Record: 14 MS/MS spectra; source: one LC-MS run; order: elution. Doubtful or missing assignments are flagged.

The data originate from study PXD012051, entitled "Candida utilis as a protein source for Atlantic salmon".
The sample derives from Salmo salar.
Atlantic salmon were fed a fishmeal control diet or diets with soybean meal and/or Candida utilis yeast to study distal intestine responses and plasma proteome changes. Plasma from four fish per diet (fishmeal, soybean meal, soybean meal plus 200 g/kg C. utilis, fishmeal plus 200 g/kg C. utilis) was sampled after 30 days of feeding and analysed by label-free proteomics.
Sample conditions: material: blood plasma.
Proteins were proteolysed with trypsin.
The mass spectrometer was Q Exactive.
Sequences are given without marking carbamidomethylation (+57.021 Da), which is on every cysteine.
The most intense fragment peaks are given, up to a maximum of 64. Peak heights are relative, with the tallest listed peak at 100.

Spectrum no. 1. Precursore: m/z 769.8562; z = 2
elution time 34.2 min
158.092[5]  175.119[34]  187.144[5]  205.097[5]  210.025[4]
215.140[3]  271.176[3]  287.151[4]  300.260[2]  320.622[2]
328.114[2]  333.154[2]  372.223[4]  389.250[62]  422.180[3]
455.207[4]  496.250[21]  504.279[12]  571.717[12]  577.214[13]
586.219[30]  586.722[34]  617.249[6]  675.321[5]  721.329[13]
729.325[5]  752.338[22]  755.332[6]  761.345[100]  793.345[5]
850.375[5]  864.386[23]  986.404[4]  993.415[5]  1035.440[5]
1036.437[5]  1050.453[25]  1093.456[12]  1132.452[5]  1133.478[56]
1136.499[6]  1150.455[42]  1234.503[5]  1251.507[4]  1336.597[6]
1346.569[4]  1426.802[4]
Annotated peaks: 158.092 a2+ | 175.119 y1+ | 187.144 int(TL-CO) | 205.097 int(GF) | 215.140 int(TL) | 271.176 y2-NH3+ | 333.154 b3+ | 372.223 y3-NH3+ | 389.250 y3+ | 504.279 y4+ | 617.249 b11-H2O++ | 675.321 b6+ | 729.325 b7-NH3+ | 761.345 precursor-NH3++ | 793.345 y6+ | 864.386 y7+ | 1035.440 b9+ | 1036.437 b9+ 13C | 1050.453 y9+ | 1132.452 b10-H2O+ | 1150.455 b10+ | 1251.507 b11+ | 1336.597 y11-NH3+ | 1346.569 b12-H2O+
ID: QGFRGEACEDTLR - high
Bond coverage: 8 of 12; Order not shown by the fragments: Q1-F3, G5-E6, C8-E9

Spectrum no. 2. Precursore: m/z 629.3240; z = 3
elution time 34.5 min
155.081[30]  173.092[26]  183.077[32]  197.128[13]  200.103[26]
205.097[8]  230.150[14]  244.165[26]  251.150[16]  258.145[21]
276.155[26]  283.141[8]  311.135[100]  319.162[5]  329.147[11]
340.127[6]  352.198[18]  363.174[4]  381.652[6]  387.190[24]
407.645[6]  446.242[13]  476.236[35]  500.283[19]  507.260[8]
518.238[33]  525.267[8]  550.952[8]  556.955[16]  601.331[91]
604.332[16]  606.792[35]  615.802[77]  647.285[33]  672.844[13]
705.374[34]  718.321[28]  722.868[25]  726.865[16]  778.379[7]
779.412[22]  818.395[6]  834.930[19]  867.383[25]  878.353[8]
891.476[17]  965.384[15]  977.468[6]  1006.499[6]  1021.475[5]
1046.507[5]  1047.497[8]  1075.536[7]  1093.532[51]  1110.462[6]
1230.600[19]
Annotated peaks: 173.092 a2+ | 183.077 b2-H2O+ | 200.103 int(AQ) | 230.150 int(TK) | 251.150 int(IH) | 258.145 y2-H2O+ | 276.155 y2+ | 311.135 b3-H2O+ | 329.147 b3+ | 340.127 int(HSD) | 352.198 int(TIH) | 387.190 y3-H2O+ | 446.242 y8++ | 476.236 y4+ | 525.267 b5-H2O+ | 604.332 y5+ | 606.792 y11-H2O++ | 615.802 y11++ | 705.374 y6+ | 722.868 y13++ | 779.412 y14++ | 834.930 y15-NH3++ | 891.476 y8+ | 977.468 b9-H2O+ | 1006.499 y9+ | 1075.536 y10-H2O+ | 1093.532 y10+ | 1230.600 y11+
ID: EAQLTIHSDSVTKAEEK - high
Bond coverage: 10 of 16; Order not shown by the fragments: E1-Q3, T5-I6, S10-V11, A14-E15, E16-K17

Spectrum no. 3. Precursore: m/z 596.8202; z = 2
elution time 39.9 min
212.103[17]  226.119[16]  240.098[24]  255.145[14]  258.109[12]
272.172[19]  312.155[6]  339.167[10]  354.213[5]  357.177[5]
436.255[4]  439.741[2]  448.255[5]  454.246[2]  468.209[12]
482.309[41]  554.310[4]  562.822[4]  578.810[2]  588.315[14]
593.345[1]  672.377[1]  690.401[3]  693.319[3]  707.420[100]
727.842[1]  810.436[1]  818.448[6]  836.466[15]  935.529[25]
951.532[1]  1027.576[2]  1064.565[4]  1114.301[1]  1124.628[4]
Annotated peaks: 226.119 int(PQ) | 240.098 b2-H2O+ | 255.145 y2-NH3+ | 258.109 b2+ | 272.172 y2+ | 339.167 b3-H2O+ | 354.213 y6++ | 357.177 b3+ | 436.255 int(PQPI) | 468.209 b4-H2O+ | 482.309 y4+ | 593.345 y5-NH3+ | 693.319 b6-H2O+ | 707.420 y6+ | 818.448 y7-H2O+ | 836.466 y7+ | 935.529 y8+ | 1064.565 y9+
ID: QEVEPQPIPR - high
Bond coverage: 6 of 9; Order not shown by the fragments: P5-Q6, P7-I8, P9-R10

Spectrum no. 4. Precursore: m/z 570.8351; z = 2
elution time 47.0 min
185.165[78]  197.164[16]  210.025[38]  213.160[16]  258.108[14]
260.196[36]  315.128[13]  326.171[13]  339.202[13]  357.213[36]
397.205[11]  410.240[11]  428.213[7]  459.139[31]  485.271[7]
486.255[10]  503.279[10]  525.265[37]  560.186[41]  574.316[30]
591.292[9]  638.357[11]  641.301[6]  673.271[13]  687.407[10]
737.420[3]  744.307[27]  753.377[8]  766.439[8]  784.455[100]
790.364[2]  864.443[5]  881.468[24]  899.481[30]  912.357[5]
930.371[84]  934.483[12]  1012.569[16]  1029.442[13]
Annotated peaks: 260.196 y2+ | 315.128 int(AQD) | 326.171 int(LDP) | 339.202 b3-H2O+ | 357.213 b3+ | 397.205 int(DPLA) | 410.240 int(PLAQ) | 428.213 int(LAQD) | 485.271 y4-H2O+ | 486.255 y4-NH3+ | 503.279 y4+ | 525.265 int(PLAQD) | 574.316 y5+ | 687.407 y6+ | 766.439 b7+ | 784.455 y7+ | 864.443 b8-NH3+ | 881.468 b8+ | 899.481 y8+ | 1012.569 y9+
ID: KLDPLAQDLK - high
Bond coverage: 8 of 9; Order not shown by the fragments: L9-K10

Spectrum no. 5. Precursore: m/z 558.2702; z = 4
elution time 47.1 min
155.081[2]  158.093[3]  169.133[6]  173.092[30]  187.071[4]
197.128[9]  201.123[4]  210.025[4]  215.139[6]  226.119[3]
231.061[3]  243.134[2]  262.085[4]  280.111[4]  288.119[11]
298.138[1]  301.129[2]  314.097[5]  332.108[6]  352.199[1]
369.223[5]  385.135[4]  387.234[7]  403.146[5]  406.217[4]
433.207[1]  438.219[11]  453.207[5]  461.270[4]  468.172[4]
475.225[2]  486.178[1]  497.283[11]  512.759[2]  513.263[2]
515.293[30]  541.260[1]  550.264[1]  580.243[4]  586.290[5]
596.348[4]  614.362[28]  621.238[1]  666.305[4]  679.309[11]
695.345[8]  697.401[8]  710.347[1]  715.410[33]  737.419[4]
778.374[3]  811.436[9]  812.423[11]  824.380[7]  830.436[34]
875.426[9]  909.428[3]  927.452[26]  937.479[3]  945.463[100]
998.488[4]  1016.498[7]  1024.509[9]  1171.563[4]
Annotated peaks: 158.093 y1-NH3+ | 453.207 y3+ | 512.759 y8++ | 513.263 y8++ 13C | 586.290 y9++ | 666.305 y10++ | 695.345 y5+ | 710.347 b6-NH3+ | 824.380 y6+ | 937.479 y7+ | 1024.509 y8+ | 1171.563 y9+
ID: QLKENNATCFSLENKYDR - fairly high
Bond coverage: 7 of 17; Order not shown by the fragments: Q1-T8, N14-K15, Y16-R18

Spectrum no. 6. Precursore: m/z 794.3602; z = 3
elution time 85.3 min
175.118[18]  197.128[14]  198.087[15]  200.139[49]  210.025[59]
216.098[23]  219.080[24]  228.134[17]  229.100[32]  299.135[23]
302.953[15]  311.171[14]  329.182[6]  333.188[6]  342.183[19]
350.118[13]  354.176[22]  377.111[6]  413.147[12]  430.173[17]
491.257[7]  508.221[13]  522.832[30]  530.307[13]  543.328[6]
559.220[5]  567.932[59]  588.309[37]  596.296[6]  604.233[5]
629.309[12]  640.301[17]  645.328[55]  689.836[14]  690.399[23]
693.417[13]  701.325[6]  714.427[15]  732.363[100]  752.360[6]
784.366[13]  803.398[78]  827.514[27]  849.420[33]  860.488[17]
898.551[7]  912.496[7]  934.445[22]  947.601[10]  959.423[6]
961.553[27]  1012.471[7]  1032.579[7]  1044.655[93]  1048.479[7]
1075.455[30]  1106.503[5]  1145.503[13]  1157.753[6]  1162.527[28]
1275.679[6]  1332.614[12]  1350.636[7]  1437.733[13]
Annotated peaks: 175.118 y1+ | 198.087 b2-H2O+ | 216.098 b2+ | 228.134 int(GLG) | 311.171 b3-H2O+ | 329.182 b3+ | 333.188 y3+ | 377.111 int(SEC) | 491.257 y5+ | 588.309 y6+ | 629.309 y14-H2O++ | 645.328 y7+ | 732.363 y8+ | 803.398 y9+ | 934.445 y10+ | 1048.479 y11+ | 1145.503 y13-NH3+ | 1162.527 y13+
ID: NTISECLACGLGGNMASGPGTSAR - high
Bond coverage: 12 of 23; Order not shown by the fragments: N1-T2, S4-L11, G20-T21, S22-A23
Probable second peptide in the scan: SNPMLPPHVVLAIAK, 2+, precursor 793.96. Ions: 299.135 b3+ | 430.173 b4+ | 947.601 y9+ | 1044.655 y10+

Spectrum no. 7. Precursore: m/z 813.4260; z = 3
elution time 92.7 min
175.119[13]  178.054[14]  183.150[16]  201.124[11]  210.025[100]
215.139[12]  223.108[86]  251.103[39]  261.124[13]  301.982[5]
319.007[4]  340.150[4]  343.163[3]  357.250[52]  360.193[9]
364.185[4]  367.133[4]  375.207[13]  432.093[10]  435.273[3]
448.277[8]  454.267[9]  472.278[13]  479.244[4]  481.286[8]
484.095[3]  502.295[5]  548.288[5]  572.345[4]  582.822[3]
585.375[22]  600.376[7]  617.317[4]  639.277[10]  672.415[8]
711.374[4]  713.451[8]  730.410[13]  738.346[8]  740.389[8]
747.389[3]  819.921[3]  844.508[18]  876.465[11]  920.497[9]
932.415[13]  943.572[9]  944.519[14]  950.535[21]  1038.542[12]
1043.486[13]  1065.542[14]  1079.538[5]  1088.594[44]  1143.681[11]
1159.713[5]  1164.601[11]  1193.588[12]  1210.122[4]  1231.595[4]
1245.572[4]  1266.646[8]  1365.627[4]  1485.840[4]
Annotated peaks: 223.108 a2+ | 251.103 b2+ | 343.163 int(NDI) | 357.250 y3+ | 364.185 b3+ | 454.267 y4-H2O+ | 472.278 y4+ | 572.345 y10++ | 600.376 y5+ | 713.451 y6+ | 844.508 y7+ | 943.572 y8+ | 1143.681 y10+ | 1485.840 y13+
ID: SYISTTYHNDISLVMLKDPIK - high
Bond coverage: 10 of 20; Order not shown by the fragments: S1-Y2, S4-H8, N9-I11, S12-L13, P19-K21

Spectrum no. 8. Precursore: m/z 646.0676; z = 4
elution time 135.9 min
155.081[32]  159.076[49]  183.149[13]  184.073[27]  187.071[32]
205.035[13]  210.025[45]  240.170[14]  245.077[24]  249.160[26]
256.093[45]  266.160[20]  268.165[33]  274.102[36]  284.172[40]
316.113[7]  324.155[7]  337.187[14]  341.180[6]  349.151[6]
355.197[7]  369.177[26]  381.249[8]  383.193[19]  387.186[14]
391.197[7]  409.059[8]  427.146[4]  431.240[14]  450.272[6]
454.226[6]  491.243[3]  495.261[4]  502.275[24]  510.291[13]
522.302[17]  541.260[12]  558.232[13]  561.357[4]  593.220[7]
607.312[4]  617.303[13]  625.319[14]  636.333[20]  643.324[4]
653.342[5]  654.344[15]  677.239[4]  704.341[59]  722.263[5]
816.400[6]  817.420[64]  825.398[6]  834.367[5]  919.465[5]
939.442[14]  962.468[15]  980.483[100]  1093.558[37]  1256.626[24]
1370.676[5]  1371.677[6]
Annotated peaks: 155.081 int(PG) | 159.076 a2+ | 187.071 b2+ | 245.077 int(ED) | 256.093 b3-H2O+ | 266.160 y2-H2O+ | 268.165 int(LPG) | 274.102 b3+ | 284.172 y2+ | 316.113 int(DEA) | 349.151 int(ANY) | 355.197 int(SLPG) | 369.177 b4-H2O+ | 381.249 int(LPGI) | 387.186 b4+ | 391.197 int(NYL) | 431.240 y3+ | 502.275 y4+ | 510.291 int(PGILE) | 541.260 b6+ | 617.303 y5+ | 625.319 int(PGILED) | 636.333 b7-H2O+ | 654.344 b7+ | 704.341 y6+ | 817.420 y7+ | 962.468 y8-H2O+ | 980.483 y8+ | 1093.558 y9+ | 1256.626 y10+ | 1370.676 y11+ | 1371.677 y11+ 13C
ID: DASLPGILEDEANYLYISDAFHK - high
Bond coverage: 15 of 22; Order not shown by the fragments: D1-A2, P5-G6, L8-A12, H22-K23

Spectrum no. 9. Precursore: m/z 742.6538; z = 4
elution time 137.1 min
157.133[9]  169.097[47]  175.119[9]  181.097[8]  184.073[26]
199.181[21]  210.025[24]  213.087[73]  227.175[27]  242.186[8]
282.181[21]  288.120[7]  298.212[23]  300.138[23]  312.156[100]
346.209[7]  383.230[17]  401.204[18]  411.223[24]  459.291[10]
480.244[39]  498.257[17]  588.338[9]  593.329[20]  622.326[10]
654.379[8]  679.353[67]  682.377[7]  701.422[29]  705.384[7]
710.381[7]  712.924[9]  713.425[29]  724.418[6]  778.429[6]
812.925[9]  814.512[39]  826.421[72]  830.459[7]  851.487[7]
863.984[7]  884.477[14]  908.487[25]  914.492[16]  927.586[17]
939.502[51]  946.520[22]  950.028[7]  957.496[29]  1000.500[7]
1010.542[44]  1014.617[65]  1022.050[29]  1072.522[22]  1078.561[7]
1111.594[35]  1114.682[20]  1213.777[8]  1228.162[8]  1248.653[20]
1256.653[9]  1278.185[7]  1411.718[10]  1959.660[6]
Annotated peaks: 175.119 y1+ | 282.181 int(PAI) | 288.120 int(TDA) | 298.212 int(ALL) | 300.138 b3+ | 383.230 int(PAIT) | 401.204 int(AITD) | 498.257 int(PAITD) | 622.326 y5+ | 679.353 y6+ | 826.421 y7+ | 851.487 b15-H2O++ | 908.487 b9-H2O+ | 939.502 y8+ | 957.496 y16++ | 1010.542 y9+ | 1111.594 y10+ | 1248.653 y11+ | 1278.185 y22++ | 1411.718 y12+
ID: MPAITDALLKFINKYHTAIFGFSVNR - fairly high
Bond coverage: 12 of 25; Order not shown by the fragments: M1-A3, T5-K10, F11-K14, F22-N25

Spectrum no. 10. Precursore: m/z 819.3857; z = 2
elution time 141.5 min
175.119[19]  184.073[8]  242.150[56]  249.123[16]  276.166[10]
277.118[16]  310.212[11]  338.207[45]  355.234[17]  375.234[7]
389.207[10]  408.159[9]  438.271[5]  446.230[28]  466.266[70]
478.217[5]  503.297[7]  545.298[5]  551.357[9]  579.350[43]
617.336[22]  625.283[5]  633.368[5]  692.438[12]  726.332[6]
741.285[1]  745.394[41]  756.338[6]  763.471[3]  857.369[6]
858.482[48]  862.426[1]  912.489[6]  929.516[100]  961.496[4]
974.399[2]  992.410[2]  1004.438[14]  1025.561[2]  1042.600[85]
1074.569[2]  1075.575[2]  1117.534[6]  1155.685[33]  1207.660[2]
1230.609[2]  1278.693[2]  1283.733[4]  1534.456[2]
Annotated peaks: 249.123 a2+ | 277.118 b2+ | 408.159 b3+ | 478.217 y4+ | 625.283 y5+ | 726.332 y6+ | 857.369 y7+ | 1004.438 y8+ | 1117.534 y9+ | 1230.609 y10+
ID: EFMLLFMTFDESK - medium or FEMLLFMTFDESK - very low
Two adjacent residues could be the other way round.
Probable second peptide in the scan: QILQIIALQNQVTR, 2+, precursor 819.49. Ions: 175.119 y1+ | 242.150 b2+ | 276.166 y2+ | 355.234 b3+ | 375.234 y3+ | 503.297 y4+ | 617.336 y5+ | 745.394 y6+ | 858.482 y7+ | 929.516 y8+ | 1042.600 y9+ | 1155.685 y10+

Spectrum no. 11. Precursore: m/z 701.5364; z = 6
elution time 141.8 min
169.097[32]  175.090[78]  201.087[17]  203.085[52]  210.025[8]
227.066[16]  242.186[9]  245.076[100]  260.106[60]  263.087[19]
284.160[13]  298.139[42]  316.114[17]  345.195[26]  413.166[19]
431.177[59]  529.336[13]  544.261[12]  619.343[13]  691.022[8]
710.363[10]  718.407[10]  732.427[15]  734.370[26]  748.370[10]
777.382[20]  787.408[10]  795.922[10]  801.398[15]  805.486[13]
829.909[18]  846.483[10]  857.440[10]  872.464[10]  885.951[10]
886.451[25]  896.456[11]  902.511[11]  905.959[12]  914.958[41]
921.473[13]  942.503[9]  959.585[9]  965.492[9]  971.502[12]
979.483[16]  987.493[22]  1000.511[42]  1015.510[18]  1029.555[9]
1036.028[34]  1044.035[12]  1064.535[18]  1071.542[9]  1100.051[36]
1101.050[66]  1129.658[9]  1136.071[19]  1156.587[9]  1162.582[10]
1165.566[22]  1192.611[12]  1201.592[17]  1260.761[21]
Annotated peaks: 169.097 int(PA) | 175.090 a2+ | 201.087 int(EA) | 203.085 b2+ | 242.186 int(IK) | 245.076 y2-H2O+ | 260.106 b3+ | 263.087 y2+ | 298.139 int(PAE) | 316.114 y3-H2O+ | 413.166 y4-H2O+ | 431.177 y4+ | 544.261 y5+ | 734.370 b20+++ | 777.382 b21+++ | 886.451 y8+ | 896.456 b17-H2O++ | 902.511 y16++ | 1101.050 b20++ | 1165.566 b21++
ID: MAGLGLYGHYVRPHVGTYLDEAITSIKVYLDKVLPAED - fairly high
Bond coverage: 9 of 37; Order not shown by the fragments: M1-A2, L4-D20, I23-L30, D31-V33, P35-A36, E37-D38

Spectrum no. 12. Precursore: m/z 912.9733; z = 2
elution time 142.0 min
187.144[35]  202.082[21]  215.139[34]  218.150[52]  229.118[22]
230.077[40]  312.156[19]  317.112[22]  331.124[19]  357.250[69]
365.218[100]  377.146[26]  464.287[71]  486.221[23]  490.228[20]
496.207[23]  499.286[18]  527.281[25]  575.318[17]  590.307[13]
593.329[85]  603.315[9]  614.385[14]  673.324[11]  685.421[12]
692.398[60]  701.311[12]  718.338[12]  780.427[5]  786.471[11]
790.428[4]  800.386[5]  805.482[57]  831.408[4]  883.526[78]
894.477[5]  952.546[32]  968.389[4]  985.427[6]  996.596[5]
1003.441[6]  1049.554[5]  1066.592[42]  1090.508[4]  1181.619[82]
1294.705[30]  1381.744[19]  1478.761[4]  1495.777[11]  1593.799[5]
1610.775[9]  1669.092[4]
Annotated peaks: 187.144 a2+ | 202.082 int(NS) | 215.139 b2+ | 218.150 y2+ | 229.118 int(LD) | 230.077 int(DN) | 312.156 b3-H2O+ | 317.112 int(DNS) | 331.124 int(TDN) | 365.218 y3+ | 377.146 int(DNF) | 464.287 y4+ | 490.228 int(LDNF) | 575.318 y5-H2O+ | 593.329 y5+ | 692.398 y6+ | 805.482 y7+ | 952.546 y8+ | 1003.441 b9-NH3+ | 1066.592 y9+ | 1181.619 y10+ | 1294.705 y11+ | 1381.744 y12+ | 1478.761 y13-NH3+ | 1495.777 y13+
ID: LTDNSLDNFLVEVFAK - high
Bond coverage: 13 of 15; Order not shown by the fragments: L1-T2, A15-K16

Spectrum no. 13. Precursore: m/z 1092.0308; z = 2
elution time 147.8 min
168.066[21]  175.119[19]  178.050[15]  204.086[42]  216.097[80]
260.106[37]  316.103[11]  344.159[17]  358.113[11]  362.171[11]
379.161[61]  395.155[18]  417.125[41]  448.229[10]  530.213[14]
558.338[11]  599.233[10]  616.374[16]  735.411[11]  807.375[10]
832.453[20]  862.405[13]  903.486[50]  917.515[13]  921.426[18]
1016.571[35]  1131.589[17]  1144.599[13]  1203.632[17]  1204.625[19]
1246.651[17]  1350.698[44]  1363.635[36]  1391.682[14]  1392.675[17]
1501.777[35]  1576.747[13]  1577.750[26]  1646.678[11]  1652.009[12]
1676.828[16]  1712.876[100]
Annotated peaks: 175.119 y1+ | 216.097 b2+ | 379.161 b3+ | 616.374 y5+ | 832.453 y7+ | 903.486 y8+ | 1016.571 y9+ | 1131.589 y10+
ID: TNYIVNAM[Oxidation]EDIATDITLNR - fairly high
Bond coverage: 8 of 18; Order not shown by the fragments: T1-N2, I4-E9, T13-D14, I15-N18

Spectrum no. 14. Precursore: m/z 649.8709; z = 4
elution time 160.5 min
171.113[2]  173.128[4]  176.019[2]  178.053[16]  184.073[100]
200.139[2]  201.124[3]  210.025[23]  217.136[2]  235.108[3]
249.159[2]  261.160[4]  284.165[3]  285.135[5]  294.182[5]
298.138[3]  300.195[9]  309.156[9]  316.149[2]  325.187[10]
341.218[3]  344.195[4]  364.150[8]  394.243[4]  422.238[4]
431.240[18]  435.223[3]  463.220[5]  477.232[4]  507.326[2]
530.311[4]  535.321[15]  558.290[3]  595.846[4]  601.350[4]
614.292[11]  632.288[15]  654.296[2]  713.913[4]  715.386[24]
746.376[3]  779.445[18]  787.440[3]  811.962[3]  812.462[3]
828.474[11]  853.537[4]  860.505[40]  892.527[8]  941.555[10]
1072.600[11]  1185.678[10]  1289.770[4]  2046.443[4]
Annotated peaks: 173.128 a2+ | 201.124 b2+ | 294.182 y2+ | 298.138 b3-H2O+ | 309.156 int(PPN) | 316.149 b3+ | 325.187 int(PNL) | 341.218 int(NLL) | 364.150 int(TDF) | 422.238 int(LPPN) | 431.240 y3+ | 435.223 a4+ | 463.220 b4+ | 477.232 int(TDFL) | 530.311 y4+ | 535.321 int(PPNLL) | 558.290 b5-H2O+ | 601.350 y5+ | 715.386 y6+ | 746.376 b7-H2O+ | 828.474 y7+ | 860.505 y15++ | 941.555 y8+ | 1072.600 y9+ | 1185.678 y10+
ID: VTDFLTSLPPNLLLMLINAVHFK - high
Bond coverage: 13 of 22; Order not shown by the fragments: V1-T2, L5-L8, P9-L13, F22-K23